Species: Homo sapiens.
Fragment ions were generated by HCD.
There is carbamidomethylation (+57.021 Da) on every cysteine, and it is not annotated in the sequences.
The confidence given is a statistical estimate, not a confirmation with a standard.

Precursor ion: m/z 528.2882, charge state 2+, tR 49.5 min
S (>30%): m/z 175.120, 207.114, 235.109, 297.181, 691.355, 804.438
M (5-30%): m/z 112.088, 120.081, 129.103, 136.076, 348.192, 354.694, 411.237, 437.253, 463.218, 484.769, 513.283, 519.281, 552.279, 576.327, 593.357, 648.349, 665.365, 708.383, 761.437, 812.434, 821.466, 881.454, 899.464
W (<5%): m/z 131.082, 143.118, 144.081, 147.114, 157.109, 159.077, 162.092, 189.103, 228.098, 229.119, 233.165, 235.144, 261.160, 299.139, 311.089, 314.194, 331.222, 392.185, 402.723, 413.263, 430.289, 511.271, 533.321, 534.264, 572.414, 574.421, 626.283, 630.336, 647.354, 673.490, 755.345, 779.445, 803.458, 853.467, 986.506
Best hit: SFLDYVRR (99%)
Mods: none
Calculated monoisotopic mass: 1054.5560 Da
Precursor error: +5.6 ppm
Intensity explained: 77%
From protein: Probable methyltransferase-like protein 25 (METTL25, Q8N6Q8)
Precursor neutral mass: 1054.562 Da
Order not fixed by the main ion series: none
Interpreted peaks:
- y1, 175.120
- y2, 331.222
- y3, 430.289
- y4, 593.357
- y4²⁺, 297.181
- y5, 708.383
- y5²⁺, 354.694
- y6, 821.466
- y6²⁺, 411.237
- y7²⁺, 484.769
- b2, 235.109
- b3, 348.192
- b4, 463.218
- b5, 626.283
- b7, 881.454
- y1-H2O, 157.109
- y2-NH3, 314.194
- y3-NH3, 413.263
- y4-NH3, 576.327
- y5-NH3, 691.355
- y6-H2O, 803.458
- y6-NH3, 804.438
- y6-NH3²⁺, 402.723
- a2, 207.114
- precursor-H2O²⁺, 519.281
- internal LD, 229.119
- internal FL-CO, 233.165
- internal FL, 261.160
- internal LDY, 392.185
- R-NH3 immonium, 112.088
- F immonium, 120.081
- Y immonium, 136.076